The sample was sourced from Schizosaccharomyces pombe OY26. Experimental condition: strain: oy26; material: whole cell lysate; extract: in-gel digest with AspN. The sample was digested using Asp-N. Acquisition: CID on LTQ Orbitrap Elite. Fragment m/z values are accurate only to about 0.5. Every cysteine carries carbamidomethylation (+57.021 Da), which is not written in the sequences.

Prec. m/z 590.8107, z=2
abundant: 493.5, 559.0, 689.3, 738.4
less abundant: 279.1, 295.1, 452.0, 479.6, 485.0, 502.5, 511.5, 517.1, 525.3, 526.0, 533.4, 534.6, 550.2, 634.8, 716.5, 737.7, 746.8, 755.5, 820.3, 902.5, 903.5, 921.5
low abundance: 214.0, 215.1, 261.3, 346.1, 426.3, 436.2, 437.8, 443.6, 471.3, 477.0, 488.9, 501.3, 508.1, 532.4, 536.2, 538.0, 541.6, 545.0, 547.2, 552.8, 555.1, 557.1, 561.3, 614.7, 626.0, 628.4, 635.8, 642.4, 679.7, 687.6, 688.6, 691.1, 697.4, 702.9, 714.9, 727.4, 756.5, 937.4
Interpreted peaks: {"y2+": 279.1, "y3+": 426.3, "y8+": 937.4, "y9++": 533.4, "b4+": 471.3, "b6+": 642.4, "b7+": 755.5, "b8+": 902.5, "b8++": 452.0, "b9++": 525.3, "b7-NH3+": 738.4, "a7+": 727.4, "b7+ M+1": 756.5, "b8+ M+1": 903.5}
Suggested sequence: DKARGNLFM(+15.99)I
Confidence: 99%
Other possibilities: n/a
PTMs: oxidation on M9; Chemical formula: C51H85N15O15S; Calculated monoisotopic mass: 1179.6070 Da; Backbone bonds with an ion: 7 of 9; Taxon: Schizosaccharomyces pombe; Order taken from the database: A3-R4, G5-N6